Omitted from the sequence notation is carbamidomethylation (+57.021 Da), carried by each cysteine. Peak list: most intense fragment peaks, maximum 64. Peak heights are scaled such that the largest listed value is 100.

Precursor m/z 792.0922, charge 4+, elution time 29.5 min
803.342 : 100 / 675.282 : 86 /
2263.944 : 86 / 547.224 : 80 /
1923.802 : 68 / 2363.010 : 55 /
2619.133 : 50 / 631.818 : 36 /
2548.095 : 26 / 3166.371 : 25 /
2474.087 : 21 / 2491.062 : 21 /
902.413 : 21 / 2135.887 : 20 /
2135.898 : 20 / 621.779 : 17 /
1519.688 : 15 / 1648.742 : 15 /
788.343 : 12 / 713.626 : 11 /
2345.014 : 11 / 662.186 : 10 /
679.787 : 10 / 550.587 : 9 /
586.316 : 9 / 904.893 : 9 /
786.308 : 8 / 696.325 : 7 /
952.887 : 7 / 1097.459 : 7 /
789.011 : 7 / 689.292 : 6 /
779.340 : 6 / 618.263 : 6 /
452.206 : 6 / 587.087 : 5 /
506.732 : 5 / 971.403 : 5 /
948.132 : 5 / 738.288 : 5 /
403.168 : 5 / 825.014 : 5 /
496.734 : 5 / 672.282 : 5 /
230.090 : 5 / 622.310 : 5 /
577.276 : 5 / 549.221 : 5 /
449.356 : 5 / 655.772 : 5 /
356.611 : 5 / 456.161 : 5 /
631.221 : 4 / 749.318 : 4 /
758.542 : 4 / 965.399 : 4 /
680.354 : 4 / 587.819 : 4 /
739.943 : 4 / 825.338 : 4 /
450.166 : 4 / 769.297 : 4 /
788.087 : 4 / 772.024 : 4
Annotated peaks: 547.224 = y4, 618.263 = y5 +A, 675.282 = y6 +G, 803.342 = y7 +Q, 902.413 = y8 +V, 621.779 = y12^2+, 971.403 = y26^3+, 631.818 = b11^2+, 1519.688 = b13 +PC, 1648.742 = b14 +E, 904.893 = b15^2+ +C, 1923.802 = b16 +D, 2135.898 = b18 +PD, 2263.944 = b20 +GA, 2363.010 = b21 +V, 788.343 = b21^3+, 2491.062 = b22 +Q, 2548.095 = b23 +G, 2619.133 = b24 +A, 786.308 = y7-NH3, 506.732 = y10-H2O^2+, 2345.014 = b21-H2O, 662.186 = int. PCECD
Proposed sequence: RPSAPIHETCIPCECDPDGAVQGAPCDR (confidence 0.90)
Monoisotopic mass: 3164.3532 Da | Mass error: -4.3 ppm | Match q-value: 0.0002 | Species: Mus musculus | Precursor neutral mass: 3164.340 Da

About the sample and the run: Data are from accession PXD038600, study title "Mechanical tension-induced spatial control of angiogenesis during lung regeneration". Material from Mus musculus was analysed. The sample: strain: C57BL/6; material: lung; extract: extracellular matrix. Protein cleavage by trypsin. Analysis was carried out on Q Exactive HF.